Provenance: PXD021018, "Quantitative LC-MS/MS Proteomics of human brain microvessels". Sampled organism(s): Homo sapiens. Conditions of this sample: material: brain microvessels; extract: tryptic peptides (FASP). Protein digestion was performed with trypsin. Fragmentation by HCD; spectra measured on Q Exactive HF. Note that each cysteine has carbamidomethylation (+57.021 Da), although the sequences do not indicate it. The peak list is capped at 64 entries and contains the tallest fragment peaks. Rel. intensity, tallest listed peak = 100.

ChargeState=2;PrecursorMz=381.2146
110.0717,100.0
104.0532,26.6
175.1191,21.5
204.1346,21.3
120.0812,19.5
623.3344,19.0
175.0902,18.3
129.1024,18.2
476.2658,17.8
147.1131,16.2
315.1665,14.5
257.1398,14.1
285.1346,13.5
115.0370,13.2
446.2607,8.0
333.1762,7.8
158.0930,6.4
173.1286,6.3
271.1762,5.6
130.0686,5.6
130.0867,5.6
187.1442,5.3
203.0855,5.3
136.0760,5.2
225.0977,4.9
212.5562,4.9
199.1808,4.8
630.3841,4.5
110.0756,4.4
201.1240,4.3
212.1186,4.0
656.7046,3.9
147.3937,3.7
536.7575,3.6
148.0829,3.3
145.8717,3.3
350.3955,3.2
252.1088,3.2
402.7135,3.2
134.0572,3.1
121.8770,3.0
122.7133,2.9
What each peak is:
ion	m/z
imm. M	104.0532
y2	204.1346
a2	175.0902
y1-H2O	129.1024
y1	147.1131
y3-H2O	315.1665
y4	446.2607
y3	333.1762
y1-NH3	130.0867
b2	203.0855
y6	630.3841
Rank 1: MAIIEGK
Assignment confidence: 99%
Modifications: none
Formula: C33H60N8O10S
Theoretical neutral mass: 760.4153 Da
Matched intensity: 32%
Bonds covered: 6 of 6
Organism: Homo sapiens
Order not fixed by the main ion series: none